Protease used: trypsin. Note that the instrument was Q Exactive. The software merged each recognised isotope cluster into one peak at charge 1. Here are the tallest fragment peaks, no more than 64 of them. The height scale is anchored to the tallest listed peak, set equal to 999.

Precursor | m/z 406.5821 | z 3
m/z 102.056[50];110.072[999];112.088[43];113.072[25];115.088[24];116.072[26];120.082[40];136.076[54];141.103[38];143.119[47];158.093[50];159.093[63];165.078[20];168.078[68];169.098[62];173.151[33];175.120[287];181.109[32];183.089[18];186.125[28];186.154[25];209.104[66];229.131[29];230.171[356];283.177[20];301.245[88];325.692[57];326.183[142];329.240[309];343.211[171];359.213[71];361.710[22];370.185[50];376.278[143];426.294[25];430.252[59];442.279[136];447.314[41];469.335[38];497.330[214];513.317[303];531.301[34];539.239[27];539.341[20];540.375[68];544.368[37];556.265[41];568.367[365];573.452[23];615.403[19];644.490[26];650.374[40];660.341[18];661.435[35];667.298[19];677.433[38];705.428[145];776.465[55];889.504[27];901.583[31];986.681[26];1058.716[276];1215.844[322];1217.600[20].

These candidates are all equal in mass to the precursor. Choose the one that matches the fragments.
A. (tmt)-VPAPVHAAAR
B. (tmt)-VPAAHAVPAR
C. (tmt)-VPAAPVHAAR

Final answer: B, (tmt)-VPAAHAVPAR.

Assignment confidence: almost certain, 99%
Matched peaks: 175.120 = y(1); 343.211 = y(3); 442.279 = y(4); 513.317 = y(5); 650.374 = y(6); 325.692 = y(6)++; 889.504 = y(9); 329.240 = b(1); 426.294 = b(2); 497.330 = b(3); 568.367 = b(4); 705.428 = b(5); 776.465 = b(6); 158.093 = y(1)-NH3; 229.131 = y(2)-NH3; 326.183 = y(3)-NH3; 301.245 = a(1); 469.335 = a(3); 540.375 = a(4); 677.433 = a(5); 141.103 = PA-CO internal; 169.098 = PA internal; 181.109 = AH-CO internal; 209.104 = AH internal; 110.072 = H immonium; 112.088 = R-NH3 immonium; 230.171 = whole tag